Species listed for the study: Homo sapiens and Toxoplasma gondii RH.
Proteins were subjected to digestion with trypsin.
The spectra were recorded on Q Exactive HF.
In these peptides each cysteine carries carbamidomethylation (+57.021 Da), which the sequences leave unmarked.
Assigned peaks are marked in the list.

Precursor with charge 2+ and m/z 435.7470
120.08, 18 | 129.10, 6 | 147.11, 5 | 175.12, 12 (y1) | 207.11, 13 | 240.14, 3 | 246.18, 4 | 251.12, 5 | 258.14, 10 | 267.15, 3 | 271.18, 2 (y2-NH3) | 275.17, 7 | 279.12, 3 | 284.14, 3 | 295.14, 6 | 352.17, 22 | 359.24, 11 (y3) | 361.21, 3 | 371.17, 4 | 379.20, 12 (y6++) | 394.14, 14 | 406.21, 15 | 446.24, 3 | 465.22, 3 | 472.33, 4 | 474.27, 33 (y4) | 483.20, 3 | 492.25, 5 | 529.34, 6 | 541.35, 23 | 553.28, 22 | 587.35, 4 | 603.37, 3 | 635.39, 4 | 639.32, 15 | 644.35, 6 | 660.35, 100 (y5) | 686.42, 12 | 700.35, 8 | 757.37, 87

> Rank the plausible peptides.
1) LPWDAIR | 0.99
Another precursor seems to contribute: IGFFMQK (2+), giving y1 = 147.11, y2 = 275.17, y3 = 406.21, y4 = 553.28, y5 = 700.35, y6 = 757.37